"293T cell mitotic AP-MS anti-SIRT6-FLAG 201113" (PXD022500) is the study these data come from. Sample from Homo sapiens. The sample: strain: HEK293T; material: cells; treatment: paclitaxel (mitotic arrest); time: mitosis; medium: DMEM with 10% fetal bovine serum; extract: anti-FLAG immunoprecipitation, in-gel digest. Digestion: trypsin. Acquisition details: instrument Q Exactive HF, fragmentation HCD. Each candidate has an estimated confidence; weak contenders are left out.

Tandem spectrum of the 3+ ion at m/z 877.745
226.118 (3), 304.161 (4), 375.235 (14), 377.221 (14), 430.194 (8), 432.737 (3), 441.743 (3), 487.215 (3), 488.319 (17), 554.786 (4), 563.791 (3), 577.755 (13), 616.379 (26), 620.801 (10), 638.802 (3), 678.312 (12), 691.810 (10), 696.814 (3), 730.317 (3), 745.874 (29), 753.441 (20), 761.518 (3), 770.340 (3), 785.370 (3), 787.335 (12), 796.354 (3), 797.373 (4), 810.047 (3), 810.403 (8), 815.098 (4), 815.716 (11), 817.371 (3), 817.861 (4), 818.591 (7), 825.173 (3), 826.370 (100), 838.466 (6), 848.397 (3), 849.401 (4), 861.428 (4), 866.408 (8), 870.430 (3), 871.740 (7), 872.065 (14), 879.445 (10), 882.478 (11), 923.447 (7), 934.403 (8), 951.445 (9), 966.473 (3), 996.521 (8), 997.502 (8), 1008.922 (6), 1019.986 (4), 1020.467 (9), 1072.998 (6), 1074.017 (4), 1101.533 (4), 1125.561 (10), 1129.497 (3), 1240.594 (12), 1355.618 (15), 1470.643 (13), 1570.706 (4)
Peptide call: ADKDYHFK[Carboxymethyl]VDNDENEHQLSLR, moderate
Observed mass: 2630.213 Da
Explained peaks: y5+ 616.379, y6+ 753.441, y4+ 488.319, y6++ 377.221, y3+ 375.235, parent-NH3+++ 872.065, y10+ 1240.594, y19+++ 815.716, y7+ 882.478, y10++ 620.801, y9+ 1125.561, y15++ 951.445, b4+ 430.194, y8+ 996.521, parent-H2O+++ 871.740, y16++ 1019.986, b6+ 730.317, y7++ 441.743, y7-H2O++ 432.737